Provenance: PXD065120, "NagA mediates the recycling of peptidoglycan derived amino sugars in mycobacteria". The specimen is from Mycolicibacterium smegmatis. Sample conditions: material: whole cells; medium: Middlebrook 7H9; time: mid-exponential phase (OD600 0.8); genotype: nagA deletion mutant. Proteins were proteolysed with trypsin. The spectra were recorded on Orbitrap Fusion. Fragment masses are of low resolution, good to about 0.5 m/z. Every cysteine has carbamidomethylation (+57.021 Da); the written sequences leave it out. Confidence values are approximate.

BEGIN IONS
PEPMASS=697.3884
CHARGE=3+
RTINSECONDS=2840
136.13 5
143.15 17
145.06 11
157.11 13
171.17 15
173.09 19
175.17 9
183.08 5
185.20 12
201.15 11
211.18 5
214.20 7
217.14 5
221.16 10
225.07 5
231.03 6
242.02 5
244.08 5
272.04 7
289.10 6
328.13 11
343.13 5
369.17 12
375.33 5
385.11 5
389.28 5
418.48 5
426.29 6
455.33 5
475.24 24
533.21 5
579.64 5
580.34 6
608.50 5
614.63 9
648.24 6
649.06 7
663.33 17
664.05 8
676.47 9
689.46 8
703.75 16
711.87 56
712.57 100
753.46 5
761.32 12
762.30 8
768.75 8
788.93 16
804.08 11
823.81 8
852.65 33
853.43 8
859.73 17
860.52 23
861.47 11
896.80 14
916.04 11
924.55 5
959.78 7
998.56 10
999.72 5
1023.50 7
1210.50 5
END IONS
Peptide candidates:
#1 GIESPALPPAPAPQRPAAPPR, probability 99%
Formula: C94H152N28O26
Calculated monoisotopic mass: 2089.1433 Da
Share of listed intensity explained: 33%
Backbone bonds with an ion: 11 of 20
Taxon: Mycolicibacterium smegmatis
Residues whose order the peaks leave open: G1-I2, E3-S4, P9-A10, P11-Q14, P16-A18
Ions assigned:
* 143.15 = a2
* 157.11 = y1-H2O
* 171.17 = b2
* 175.17 = y1
* 185.20 = y3^2+
* 369.17 = y3
* 475.24 = y14^3+
* 579.64 = y11^2+
* 608.50 = y6
* 663.33 = y13^2+
* 664.05 = b14^2+
* 711.87 = y14^2+
* 768.75 = y15^2+
* 804.08 = y16^2+
* 852.65 = y17^2+